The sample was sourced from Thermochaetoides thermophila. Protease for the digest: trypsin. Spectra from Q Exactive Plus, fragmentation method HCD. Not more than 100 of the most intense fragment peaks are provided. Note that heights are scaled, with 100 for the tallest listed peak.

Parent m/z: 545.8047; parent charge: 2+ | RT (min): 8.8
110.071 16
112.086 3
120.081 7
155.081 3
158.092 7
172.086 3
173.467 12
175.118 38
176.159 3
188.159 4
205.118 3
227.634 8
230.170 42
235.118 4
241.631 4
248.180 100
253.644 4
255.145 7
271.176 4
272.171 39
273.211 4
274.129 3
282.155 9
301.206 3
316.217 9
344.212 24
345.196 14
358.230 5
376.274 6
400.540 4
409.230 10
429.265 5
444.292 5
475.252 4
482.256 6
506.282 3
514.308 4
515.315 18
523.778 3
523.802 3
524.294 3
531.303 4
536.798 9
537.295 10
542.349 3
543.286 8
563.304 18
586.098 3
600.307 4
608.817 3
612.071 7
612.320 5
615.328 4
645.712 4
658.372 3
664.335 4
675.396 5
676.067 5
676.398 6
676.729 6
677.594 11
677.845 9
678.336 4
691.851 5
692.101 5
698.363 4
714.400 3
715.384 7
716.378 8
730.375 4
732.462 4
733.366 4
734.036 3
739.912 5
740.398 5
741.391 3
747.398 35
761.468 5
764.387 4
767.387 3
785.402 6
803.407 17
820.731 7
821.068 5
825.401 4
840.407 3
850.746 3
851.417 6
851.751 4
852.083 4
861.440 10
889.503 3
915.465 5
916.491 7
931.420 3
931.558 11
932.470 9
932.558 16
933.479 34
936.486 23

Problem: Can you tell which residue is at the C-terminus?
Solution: Arginine, R.

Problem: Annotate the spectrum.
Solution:
175.118,y(1) +R
747.398,y(7)
344.212,b(1) +[TMT6plex]-N
615.328,b(4) +PSS
716.378,b(5) +T
803.407,b(6) +S
916.491,b(7) +L
158.092,y(1)-17
271.176,y(2)-17
730.375,y(7)-17
698.363,b(5)-18
785.402,b(6)-18
316.217,a(1)
536.798,p-18^2+
537.295,p-17^2+
112.086,immonium R-17
230.170,cleaved tag

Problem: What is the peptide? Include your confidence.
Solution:
- [TMT6plex]-NPSSTSLR - near certain